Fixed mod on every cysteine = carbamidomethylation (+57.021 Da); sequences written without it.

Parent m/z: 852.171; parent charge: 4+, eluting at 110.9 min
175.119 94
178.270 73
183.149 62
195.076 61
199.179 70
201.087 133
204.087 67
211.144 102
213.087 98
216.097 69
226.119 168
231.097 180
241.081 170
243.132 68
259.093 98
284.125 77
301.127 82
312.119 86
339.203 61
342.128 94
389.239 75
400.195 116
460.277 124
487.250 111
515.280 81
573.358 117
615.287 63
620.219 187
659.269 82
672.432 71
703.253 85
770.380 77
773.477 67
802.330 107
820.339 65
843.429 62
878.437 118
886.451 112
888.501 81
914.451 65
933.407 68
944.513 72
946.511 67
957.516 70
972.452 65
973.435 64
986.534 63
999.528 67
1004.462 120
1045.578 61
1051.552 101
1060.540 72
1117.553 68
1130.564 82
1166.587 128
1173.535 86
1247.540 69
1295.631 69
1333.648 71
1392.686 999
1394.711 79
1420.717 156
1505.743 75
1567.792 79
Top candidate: EEAENTVYHVSGDILDKLPEDYDTVLALEK
P(correct): 90%
Close rivals: none found
PTMs: none
Formula: C150H233N35O55
Monoisotopic mass: 3404.6511 Da
Intensity explained: 44%
Bond coverage: 13 of 29
Observed mass: 3404.655 Da
Residues the ladder does not order: A3-V7, Y8-V10, S11-L18, L28-K30
Fragment assignments:
- 389.239: y3 +LEK
- 460.277: y4 +A
- 573.358: y5 +L
- 672.432: y6 +V
- 773.477: y7 +T
- 888.501: y8 +D
- 1051.552: y9 +Y
- 1166.587: y10 +D
- 1295.631: y11 +E
- 1392.686: y12 +P
- 1117.553: y20^2
- 878.437: y23^3 +YHV
- 259.093: b2 +EE
- 241.081: b2-H2O
- 312.119: b3-H2O
- 231.097: a2
- 342.128: internal PED
- 400.195: internal VYH
- 620.219: internal PEDYD

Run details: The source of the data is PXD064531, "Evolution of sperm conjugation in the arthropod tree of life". Digested with trypsin. Note that the instrument was Orbitrap Fusion Lumos.